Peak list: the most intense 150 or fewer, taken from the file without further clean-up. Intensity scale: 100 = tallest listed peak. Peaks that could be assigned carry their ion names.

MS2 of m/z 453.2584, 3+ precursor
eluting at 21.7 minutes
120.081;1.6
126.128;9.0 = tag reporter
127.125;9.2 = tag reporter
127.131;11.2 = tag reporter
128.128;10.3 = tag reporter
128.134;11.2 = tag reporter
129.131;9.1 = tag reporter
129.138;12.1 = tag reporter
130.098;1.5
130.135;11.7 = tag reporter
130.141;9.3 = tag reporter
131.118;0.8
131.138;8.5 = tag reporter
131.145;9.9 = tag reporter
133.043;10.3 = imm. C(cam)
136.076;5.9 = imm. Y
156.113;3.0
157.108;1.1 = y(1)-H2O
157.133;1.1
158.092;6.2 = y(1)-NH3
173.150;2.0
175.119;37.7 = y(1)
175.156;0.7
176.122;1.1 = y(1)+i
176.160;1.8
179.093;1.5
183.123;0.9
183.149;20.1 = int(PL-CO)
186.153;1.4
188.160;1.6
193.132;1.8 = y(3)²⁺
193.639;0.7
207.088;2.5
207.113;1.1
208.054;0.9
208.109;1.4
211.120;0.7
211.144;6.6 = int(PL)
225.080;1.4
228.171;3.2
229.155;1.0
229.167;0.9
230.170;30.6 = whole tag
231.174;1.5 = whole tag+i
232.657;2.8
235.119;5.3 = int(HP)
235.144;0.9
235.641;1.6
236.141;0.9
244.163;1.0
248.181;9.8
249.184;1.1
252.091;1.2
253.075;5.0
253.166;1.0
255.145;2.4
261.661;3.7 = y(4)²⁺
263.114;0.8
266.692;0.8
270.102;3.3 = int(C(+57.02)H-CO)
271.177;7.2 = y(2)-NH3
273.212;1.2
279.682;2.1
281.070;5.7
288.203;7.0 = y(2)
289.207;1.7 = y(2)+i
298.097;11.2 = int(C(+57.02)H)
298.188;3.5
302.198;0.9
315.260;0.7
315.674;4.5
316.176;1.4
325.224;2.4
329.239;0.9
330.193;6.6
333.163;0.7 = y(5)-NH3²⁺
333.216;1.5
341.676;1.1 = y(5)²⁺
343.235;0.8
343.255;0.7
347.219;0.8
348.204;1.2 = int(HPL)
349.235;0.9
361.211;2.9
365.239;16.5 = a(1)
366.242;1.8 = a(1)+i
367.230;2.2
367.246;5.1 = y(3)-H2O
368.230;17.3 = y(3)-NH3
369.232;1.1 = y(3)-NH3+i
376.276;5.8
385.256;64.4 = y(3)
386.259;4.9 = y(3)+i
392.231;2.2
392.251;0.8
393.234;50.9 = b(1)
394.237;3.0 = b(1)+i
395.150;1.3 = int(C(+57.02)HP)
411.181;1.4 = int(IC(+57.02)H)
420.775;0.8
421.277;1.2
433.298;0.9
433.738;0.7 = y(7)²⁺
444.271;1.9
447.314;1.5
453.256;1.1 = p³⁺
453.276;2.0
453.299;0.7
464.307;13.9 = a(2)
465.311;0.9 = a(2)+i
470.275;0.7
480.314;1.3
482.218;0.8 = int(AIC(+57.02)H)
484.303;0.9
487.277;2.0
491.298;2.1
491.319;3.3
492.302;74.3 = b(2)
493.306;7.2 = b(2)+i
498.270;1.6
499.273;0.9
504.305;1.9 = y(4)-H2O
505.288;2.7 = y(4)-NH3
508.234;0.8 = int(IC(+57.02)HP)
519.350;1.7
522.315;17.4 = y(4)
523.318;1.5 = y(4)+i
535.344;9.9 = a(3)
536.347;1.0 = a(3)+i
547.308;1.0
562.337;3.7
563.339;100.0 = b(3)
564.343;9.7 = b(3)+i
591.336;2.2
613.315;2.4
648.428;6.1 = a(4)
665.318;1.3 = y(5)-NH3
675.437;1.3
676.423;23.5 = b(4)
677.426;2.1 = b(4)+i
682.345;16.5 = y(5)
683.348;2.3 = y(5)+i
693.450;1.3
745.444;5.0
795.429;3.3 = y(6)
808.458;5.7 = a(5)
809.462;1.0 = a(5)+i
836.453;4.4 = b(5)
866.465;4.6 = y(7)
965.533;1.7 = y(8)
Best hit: (+229.16)-YVAIC(+57.02)HPLR - 80% / (+229.16)-YVAIC(+57.02)HPIR - 20%
The sequence fits with Ile and with Leu.

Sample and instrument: The sample was sourced from Rattus norvegicus. The sample: material: whole brain. Enzymatic digestion was performed using trypsin. How were the spectra acquired? On Orbitrap Fusion, using HCD.